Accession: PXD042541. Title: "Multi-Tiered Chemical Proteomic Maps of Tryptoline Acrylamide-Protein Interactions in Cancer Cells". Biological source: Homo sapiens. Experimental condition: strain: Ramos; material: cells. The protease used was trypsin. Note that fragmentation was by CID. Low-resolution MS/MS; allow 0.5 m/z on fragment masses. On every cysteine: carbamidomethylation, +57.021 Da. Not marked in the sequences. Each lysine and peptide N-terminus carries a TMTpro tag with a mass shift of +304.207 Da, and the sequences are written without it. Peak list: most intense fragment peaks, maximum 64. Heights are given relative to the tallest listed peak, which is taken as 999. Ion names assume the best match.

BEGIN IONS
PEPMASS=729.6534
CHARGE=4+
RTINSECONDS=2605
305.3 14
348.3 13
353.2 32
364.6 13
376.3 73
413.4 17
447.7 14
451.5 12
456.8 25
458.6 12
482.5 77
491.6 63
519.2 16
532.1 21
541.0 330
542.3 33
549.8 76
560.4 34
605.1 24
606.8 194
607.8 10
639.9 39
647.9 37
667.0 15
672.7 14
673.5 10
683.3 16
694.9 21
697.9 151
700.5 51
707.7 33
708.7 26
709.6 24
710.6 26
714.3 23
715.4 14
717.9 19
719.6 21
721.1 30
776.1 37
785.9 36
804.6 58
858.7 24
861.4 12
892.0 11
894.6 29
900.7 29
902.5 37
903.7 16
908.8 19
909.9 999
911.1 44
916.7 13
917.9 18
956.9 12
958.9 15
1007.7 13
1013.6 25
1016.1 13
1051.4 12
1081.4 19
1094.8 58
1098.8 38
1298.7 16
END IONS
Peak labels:
902.5	y8
776.1	y11++
804.6	y12++
909.9	y14++
606.8	y14+++
697.9	y17+++
1094.8	y18++
376.3	b1
560.4	b3
1098.8	b9
894.6	b7-H2O
541.0	b9-H2O++
903.7	y8 iso1
Peptide call: APSPAPSSVPLGSEKPSNVSQDR
Estimated confidence: almost certain, 99%
Molecular formula: C113[13C]14H209N31[15N]4O42 | Monoisotopic mass: 2914.5645 Da | Explained intensity: 63% | Bonds covered: 8 of 22 | From protein: Ankyrin repeat domain-containing protein 17 (ANKRD17, O75179) | Protein positions: 2399-2421 | Observed mass: 2914.584 Da | Order not shown by the fragments: P2-S3, P4-A5, S7-V9, P10-L11, S13-K15, P16-R23